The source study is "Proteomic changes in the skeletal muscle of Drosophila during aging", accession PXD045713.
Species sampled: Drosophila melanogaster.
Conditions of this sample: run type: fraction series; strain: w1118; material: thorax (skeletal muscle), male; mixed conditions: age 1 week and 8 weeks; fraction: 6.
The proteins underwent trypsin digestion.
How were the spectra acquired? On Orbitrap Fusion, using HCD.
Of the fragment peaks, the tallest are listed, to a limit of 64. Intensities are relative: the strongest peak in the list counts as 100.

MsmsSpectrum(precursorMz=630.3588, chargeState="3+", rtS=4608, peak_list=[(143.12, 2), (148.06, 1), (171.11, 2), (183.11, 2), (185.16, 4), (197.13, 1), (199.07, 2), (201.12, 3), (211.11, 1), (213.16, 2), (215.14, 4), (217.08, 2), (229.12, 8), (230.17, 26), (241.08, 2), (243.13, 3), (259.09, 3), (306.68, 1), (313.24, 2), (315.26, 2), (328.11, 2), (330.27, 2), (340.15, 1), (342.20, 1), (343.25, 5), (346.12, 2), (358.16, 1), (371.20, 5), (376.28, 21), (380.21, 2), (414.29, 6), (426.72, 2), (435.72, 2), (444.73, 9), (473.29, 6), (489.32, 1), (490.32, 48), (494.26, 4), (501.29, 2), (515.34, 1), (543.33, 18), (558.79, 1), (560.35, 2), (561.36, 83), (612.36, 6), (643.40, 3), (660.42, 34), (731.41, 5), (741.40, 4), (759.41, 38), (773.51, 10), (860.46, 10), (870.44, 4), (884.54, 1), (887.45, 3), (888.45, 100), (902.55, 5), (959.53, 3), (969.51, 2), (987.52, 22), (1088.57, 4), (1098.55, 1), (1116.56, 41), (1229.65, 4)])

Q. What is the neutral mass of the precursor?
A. The m/z less the proton mass (1.00728), all multiplied by 3, is 1888.055 Da.

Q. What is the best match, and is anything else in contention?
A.
#1 [TMT6plex]-LAESEEVELVANK[TMT6plex]	0.99

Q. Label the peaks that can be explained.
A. 143.12 = int(VA-CO), 171.11 = int(VA), 185.16 = int(LV-CO), 199.07 = int(ES-H2O), 201.12 = int(EV-CO), 211.11 = int(EV-H2O), 213.16 = int(LV), 215.14 = int(EL-CO), 217.08 = int(ES), 229.12 = int(EV), 230.17 = tag ion, 241.08 = int(EE-H2O), 243.13 = int(EL), 259.09 = int(EE), 315.26 = a1, 328.11 = int(ESE-H2O), 340.15 = int(EEV-H2O), 342.20 = int(VEL), 343.25 = b1, 346.12 = int(ESE), 358.16 = int(EEV), 376.28 = y1, 414.29 = b2, 473.29 = y2-NH3, 490.32 = y2, 515.34 = a3, 543.33 = b3, 561.36 = y3, 612.36 = b4-H2O, 643.40 = y4-NH3, 660.42 = y4, 731.41 = a5, 741.40 = b5-H2O, 759.41 = b5, 773.51 = y5, 860.46 = a6, 870.44 = b6-H2O, 884.54 = y6-H2O, 888.45 = b6, 902.55 = y6, 959.53 = a7, 969.51 = b7-H2O, 987.52 = b7, 1088.57 = a8, 1098.55 = b8-H2O, 1116.56 = b8, 1229.65 = b9

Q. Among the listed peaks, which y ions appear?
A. y1, y2, y3, y4, y5 and y6.